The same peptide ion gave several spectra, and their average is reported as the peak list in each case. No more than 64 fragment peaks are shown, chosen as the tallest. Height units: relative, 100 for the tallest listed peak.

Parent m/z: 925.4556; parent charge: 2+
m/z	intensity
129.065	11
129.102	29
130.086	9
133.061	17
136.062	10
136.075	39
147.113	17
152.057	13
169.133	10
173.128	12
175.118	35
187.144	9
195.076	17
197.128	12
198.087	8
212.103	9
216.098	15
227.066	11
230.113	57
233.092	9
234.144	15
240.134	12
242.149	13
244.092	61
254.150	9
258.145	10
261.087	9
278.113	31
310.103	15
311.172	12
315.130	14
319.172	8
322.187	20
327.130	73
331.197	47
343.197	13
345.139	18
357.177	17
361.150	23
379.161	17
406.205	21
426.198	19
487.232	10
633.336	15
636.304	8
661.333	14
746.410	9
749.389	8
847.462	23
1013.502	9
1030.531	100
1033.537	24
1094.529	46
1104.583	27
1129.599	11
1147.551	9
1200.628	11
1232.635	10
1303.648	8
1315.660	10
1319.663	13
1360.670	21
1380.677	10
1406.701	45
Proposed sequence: DQTVSSQAWTLNLSGSR - confident
Mods: none
Monoisotopic mass: 1848.8966 Da
Bonds covered: 13 of 16
Source protein: Ribosome-associated ATPase (rbbA, P37624)
Protein's organism: Escherichia coli
Stretches of unproven order: D1-Q2, N12-L13, G15-S16
Assignments: 175.118 -> y(1), 216.098 -> a(2), 227.066 -> b(2)-NH3, 240.134 -> internal LSG-H2O, 244.092 -> b(2), 258.145 -> internal LSG, 319.172 -> y(3), 327.130 -> b(3)-H2O, 345.139 -> b(3), 406.205 -> y(4), 426.198 -> b(4)-H2O, 487.232 -> internal QAWT, 633.336 -> y(6), 746.410 -> y(7), 847.462 -> y(8), 1033.537 -> y(9), 1104.583 -> y(10), 1232.635 -> y(11), 1319.663 -> y(12), 1406.701 -> y(13)

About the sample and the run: Source species: Escherichia coli. Fragmentation used: HCD.